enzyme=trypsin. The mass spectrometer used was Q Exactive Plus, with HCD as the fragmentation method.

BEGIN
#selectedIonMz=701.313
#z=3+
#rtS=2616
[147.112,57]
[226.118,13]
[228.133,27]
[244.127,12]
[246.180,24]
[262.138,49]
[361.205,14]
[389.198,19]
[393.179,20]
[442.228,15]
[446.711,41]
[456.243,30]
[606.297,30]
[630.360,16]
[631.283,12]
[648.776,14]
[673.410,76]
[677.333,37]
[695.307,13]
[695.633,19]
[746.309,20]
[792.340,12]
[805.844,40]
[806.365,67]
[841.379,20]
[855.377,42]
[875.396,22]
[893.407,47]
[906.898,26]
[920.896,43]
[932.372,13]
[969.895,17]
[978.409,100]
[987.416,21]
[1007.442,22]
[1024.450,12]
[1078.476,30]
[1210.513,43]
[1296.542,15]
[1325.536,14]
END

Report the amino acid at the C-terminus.
That is lysine (K).

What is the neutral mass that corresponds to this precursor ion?
The value is 2100.917 Da, the product of (m/z − 1.00728) and 3.

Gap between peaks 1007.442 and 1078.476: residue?
The separation is 71.034, consistent with alanine (A) at residue mass 71.037.

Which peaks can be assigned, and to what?
147.112 = y1, 262.138 = y2, 393.179 = y3, 389.198 = y6(2+), 446.711 = y7(2+), 1007.442 = y8, 1078.476 = y9, 1296.542 = y11, 648.776 = y11(2+), 606.297 = b5, 677.333 = b6, 893.407 = b8, 1024.450 = b9, 1210.513 = b11, 1325.536 = b12, 805.844 = b14(2+), 855.377 = b15(2+), 920.896 = b16(2+), 978.409 = b17(2+), 244.127 = y2-H2O, 875.396 = b8-H2O, 969.895 = b17-NH3(2+), 695.307 = parent-H2O(3+), 695.633 = parent-NH3(3+)

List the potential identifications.
1) RYQSAAESMADDREVMDK	near certain

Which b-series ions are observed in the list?
b5, b6, b8, b9, b11, b12, b14, b15, b16 and b17.

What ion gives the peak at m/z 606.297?
You are looking at b5 at m/z 606.297, which corresponds to the first 5 residues (RYQSA), charge 1+.